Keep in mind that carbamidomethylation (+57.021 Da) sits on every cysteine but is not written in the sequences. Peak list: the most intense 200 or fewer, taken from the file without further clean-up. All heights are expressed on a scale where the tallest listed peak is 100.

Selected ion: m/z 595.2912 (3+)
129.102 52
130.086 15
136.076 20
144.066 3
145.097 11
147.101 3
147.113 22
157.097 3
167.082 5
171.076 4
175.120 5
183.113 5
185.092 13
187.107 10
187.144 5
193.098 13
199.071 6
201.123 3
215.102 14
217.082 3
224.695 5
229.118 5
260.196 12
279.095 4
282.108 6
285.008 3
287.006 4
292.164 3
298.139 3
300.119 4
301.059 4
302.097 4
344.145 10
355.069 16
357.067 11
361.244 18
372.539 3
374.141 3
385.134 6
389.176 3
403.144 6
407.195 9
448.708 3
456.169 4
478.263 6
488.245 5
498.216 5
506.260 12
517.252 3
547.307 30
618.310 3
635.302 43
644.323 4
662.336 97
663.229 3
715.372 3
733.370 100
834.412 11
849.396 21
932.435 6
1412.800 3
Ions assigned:
mz,ion
147.113,y(1)
260.196,y(2)
361.244,y(3)
547.307,y(5)
662.336,y(6)
733.370,y(7)
834.412,y(8)
292.164,b(2)
407.195,b(3)
506.260,b(4)
635.302,b(5)
849.396,b(7)
129.102,y(1)-H2O
130.086,y(1)-NH3
644.323,y(6)-H2O
488.245,b(4)-H2O
932.435,b(8)-H2O
478.263,a(4)
187.107,DV-CO internal
199.071,DT-H2O internal
201.123,VE-CO internal
215.102,DV internal
217.082,DT internal
229.118,VE internal
279.095,YD internal
302.097,N(+0.98)GE internal
344.145,DVE internal
403.144,N(+0.98)GET internal
136.076,Y immonium
Best match: KYDVEVDTTAN(+0.98)GETLK (confident)
Formula: C76H122N18O31
Precursor error: -0.3 ppm
Residues whose order the peaks leave open: K1-Y2, V6-D7, G12-E13

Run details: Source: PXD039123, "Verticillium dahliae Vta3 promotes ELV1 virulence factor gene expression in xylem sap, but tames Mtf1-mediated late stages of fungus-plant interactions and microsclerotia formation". The sample analysed here came from Verticillium dahliae JR2. Mycelium grown 5 days in potato dextrose medium; protein extraction, GFP-Trap agarose pull-down, chloroform-methanol extraction, trypsin digest with RapiGest, StageTip cleanup; nanoLC-MS/MS on Q Exactive HF (HCD), MaxQuant/Perseus label-free analysis. The sample: strain: JR2; material: mycelium; medium: potato dextrose medium; time: 5 days growth; extract: GFP-Trap pull-down eluate. Enzyme used for proteolysis: trypsin. Mass spectrometer: Q Exactive HF. The software merged each recognised isotope cluster into one peak at charge 1.